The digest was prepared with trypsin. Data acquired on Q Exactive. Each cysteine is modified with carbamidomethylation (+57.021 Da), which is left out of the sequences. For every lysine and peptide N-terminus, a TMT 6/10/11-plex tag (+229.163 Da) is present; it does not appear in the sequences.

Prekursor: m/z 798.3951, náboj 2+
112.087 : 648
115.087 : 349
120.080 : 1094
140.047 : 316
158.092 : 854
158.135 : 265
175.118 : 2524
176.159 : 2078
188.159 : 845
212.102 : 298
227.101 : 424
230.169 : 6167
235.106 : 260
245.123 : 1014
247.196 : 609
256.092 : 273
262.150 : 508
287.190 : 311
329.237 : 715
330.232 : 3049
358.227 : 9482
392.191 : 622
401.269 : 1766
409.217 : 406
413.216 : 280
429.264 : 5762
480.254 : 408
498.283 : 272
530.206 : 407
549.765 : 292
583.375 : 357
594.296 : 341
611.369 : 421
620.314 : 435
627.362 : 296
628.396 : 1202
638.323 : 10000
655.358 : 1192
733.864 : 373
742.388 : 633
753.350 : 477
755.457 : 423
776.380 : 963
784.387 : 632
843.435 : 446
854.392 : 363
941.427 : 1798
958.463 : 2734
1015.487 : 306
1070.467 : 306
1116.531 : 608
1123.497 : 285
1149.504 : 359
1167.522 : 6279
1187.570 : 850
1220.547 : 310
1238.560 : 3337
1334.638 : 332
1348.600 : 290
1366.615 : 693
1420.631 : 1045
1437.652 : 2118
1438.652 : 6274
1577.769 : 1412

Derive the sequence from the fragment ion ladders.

The neutral mass of the precursor (m/z 798.3951, 2+) is 1594.776 Da.

y-ion ladder, read starting at the C-terminus, from H2O plus a proton (19.018):
y1 175.118: +156.100 = R
y2 262.150: +87.032 = S
y3 409.217: +147.067 = F
y4 480.254: +71.037 = A
y6 638.323: +158.069 = a gap (could be A + S, or G + T, in either order)
y7 753.350: +115.027 = D
y8 854.392: +101.042 = T
y9 941.427: +87.035 = S
y10 1070.467: +129.040 = E
y11 1167.522: +97.055 = P
y12 1238.560: +71.038 = A
Gap between the last y ion and the whole peptide (MH+): 357.22 = Q with the terminal +229.16

Start at 1.007 (a proton) and follow the b series from the N-terminus:
b1 358.227: +357.220 = Q with the terminal +229.16
b2 429.264: +71.037 = A
b4 655.358: +226.094 = a gap (could be E + P, in either order)
b5 742.388: +87.030 = S
b6 843.435: +101.047 = T
b7 958.463: +115.028 = D
b8 1015.487: +57.024 = G
b9 1116.531: +101.044 = T
b10 1187.570: +71.039 = A
b11 1334.638: +147.068 = F
Step from the last b ion to MH+ less water: 243.13 = a gap (could be R + S, in either order)

So the match is QAPESTDGTAFSR, and its mass works out to 1594.779 Da.

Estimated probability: 99%
Fragment matches:
112.087 → immonium R-NH3
120.080 → immonium F
158.092 → y1-NH3
175.118 → y1
227.101 → internal PE
230.169 → intact tag
235.106 → internal FS
245.123 → y2-NH3
262.150 → y2
330.232 → a1
358.227 → b1
392.191 → y3-NH3
401.269 → a2
409.217 → y3
429.264 → b2
480.254 → y4
530.206 → internal PESTD
620.314 → y6-H2O
627.362 → a4
638.323 → y6
655.358 → b4
742.388 → b5
753.350 → y7
843.435 → b6
854.392 → y8
941.427 → y9
958.463 → b7
1015.487 → b8
1070.467 → y10
1116.531 → b9
1149.504 → y11-H2O
1167.522 → y11
1187.570 → b10
1220.547 → y12-H2O
1238.560 → y12
1334.638 → b11